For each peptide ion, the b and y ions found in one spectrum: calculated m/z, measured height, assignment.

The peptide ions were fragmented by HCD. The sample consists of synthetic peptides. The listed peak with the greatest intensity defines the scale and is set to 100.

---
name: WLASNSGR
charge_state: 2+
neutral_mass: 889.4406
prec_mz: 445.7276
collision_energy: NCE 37
mz: [175.119, 232.140, 300.171, 319.172, 433.215, 520.247, 591.284, 704.369]
rel_int: [10, 3, 5, 5, 6, 27, 100, 46]
assignment: ["y1", "y2", "b2", "y3", "y4", "y5", "y6", "y7"]

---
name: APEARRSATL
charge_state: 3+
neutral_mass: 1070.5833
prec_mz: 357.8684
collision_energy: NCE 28
mz: [132.102, 233.150, 384.709, 387.733, 452.254, 470.752, 500.780]
rel_int: [3, 1, 2, 18, 36, 3, 100]
assignment: ["y1", "y2", "b7++", "y7++", "y8++", "b9++", "y9++"]

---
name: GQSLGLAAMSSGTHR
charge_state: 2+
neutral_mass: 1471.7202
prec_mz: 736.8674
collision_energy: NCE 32
mz: [175.119, 186.087, 273.119, 312.178, 386.203, 413.226, 423.698, 443.225, 459.217, 470.247, 515.759, 544.269, 556.309, 557.279, 600.811, 627.346, 644.311, 698.383, 775.352, 846.389, 917.426, 1030.510, 1087.531, 1200.615, 1287.647]
rel_int: [14, 23, 28, 4, 2, 1, 2, 3, 3, 8, 2, 6, 4, 10, 6, 3, 40, 2, 44, 74, 100, 25, 82, 10, 20]
assignment: ["y1", "b2", "b3", "y2", "b4", "y3", "y8++", "b5", "y9++", "y4", "y10++", "y11++", "b6", "y5", "y12++", "b7", "y6", "b8", "y7", "y8", "y9", "y10", "y11", "y12", "y13"]

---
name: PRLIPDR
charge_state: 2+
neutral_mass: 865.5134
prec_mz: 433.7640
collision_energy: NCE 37
mz: [175.119, 254.161, 367.245, 385.238, 387.199, 480.329, 500.283, 613.367, 692.409]
rel_int: [100, 26, 10, 9, 29, 26, 16, 40, 34]
assignment: ["y1", "b2", "b3", "y6++", "y3", "b4", "y4", "y5", "b6"]

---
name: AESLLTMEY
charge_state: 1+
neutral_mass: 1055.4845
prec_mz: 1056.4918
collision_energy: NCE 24
mz: [201.087, 288.119, 311.124, 401.203, 442.164, 514.287, 543.212, 615.335, 656.296, 746.375, 769.380, 856.412, 875.418]
rel_int: [2, 6, 10, 26, 7, 51, 32, 67, 29, 70, 10, 10, 100]
assignment: ["b2", "b3", "y2", "b4", "y3", "b5", "y4", "b6", "y5", "b7", "y6", "y7", "b8"]

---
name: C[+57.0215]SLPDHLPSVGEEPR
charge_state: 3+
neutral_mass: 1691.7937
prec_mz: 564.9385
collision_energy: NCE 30
mz: [175.119, 248.070, 272.172, 355.650, 361.154, 401.214, 412.192, 435.719, 504.234, 530.257, 560.791, 573.234, 587.278, 666.831, 686.347, 710.293, 723.373, 766.889, 773.379, 823.377, 870.432, 983.516, 1007.461]
rel_int: [2, 14, 23, 35, 12, 5, 7, 29, 1, 4, 5, 5, 34, 22, 11, 19, 12, 5, 16, 9, 100, 6, 2]
assignment: ["y1", "b2", "y2", "b6++", "b3", "y3", "b7++", "y8++", "b9++", "y4", "y10++", "b5", "y5", "y12++", "y6", "b6", "y13++", "y14++", "y7", "b7", "y8", "y9", "b9"]

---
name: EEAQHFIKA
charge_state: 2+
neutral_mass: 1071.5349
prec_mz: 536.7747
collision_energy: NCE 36
mz: [218.150, 259.092, 308.184, 330.130, 331.234, 372.214, 407.732, 458.188, 472.253, 478.302, 492.251, 595.247, 615.361, 742.315, 814.457, 855.400, 943.500, 983.495]
rel_int: [100, 35, 3, 7, 15, 4, 6, 4, 3, 20, 14, 39, 35, 49, 28, 12, 3, 3]
assignment: ["y2", "b2", "y5++", "b3", "y3", "y6++", "y7++", "b4", "y8++", "y4", "b8++", "b5", "y5", "b6", "y7", "b7", "y8", "b8"]